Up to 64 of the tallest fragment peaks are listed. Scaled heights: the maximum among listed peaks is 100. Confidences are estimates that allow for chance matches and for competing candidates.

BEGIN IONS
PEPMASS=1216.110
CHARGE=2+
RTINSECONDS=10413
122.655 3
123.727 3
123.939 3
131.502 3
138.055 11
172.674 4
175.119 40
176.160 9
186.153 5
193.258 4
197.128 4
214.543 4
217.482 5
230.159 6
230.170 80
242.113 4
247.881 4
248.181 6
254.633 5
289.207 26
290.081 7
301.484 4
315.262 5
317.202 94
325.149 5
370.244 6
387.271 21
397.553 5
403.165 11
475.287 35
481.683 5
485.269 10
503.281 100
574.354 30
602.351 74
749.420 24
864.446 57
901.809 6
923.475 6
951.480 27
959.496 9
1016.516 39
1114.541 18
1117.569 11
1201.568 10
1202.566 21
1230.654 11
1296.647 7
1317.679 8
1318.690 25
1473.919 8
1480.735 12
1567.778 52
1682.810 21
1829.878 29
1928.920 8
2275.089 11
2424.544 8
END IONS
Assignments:
175.119 → y1 +R
387.271 → y3 +LV
959.496 → y8
1016.516 → y9 +G
1117.569 → y10 +T
1230.654 → y11 +L
1317.679 → y12 +S
1480.735 → y13 +Y
1567.778 → y14 +S
1682.810 → y15 +D
1829.878 → y16 +F
317.202 → b1 +[+229.1629]-S
503.281 → b2 +W
602.351 → b3 +V
749.420 → b4 +F
864.446 → b5 +D
951.480 → b6 +S
1114.541 → b7 +Y
1201.568 → b8 +S
370.244 → y3-NH3
485.269 → b2-H2O
1296.647 → b9-H2O
289.207 → a1
475.287 → a2
574.354 → a3
242.113 → internal-GPS
290.081 → internal-C[+57.0215]E
403.165 → internal-C[+57.0215]EL
230.170 → tag ion
Matches:
1. [+229.1629]-SWVFDSYSLTGPSVC[+57.0215]ELVR | 0.99
Formula: C107[13C]4H168N25[15N]O33S
Calculated mass: 2430.2092 Da
Explained intensity: 82%
Backbone bonds with an ion: 13 of 18
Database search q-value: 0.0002
Protein: Glutamine amidotransferase-like class 1 domain-containing protein 1 (GATD1, Q8NB37)
Protein's organism: Homo sapiens
Observed mass: 2430.205 Da

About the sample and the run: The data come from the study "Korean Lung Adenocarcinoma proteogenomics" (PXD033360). Taxon: Homo sapiens. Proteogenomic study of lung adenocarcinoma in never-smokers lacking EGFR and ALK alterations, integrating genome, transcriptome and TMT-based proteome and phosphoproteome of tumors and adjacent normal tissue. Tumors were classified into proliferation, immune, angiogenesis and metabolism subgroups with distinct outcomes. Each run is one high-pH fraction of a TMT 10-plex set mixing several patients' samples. Sample conditions: material: lung tissue; clinical group: never-smoker lung adenocarcinoma without EGFR or ALK alteration; extract: tryptic peptides, high-pH reversed-phase fraction, global proteome; fraction: 16. The digestion used trypsin. The mass spectrometer used was Q Exactive, with HCD as the fragmentation method.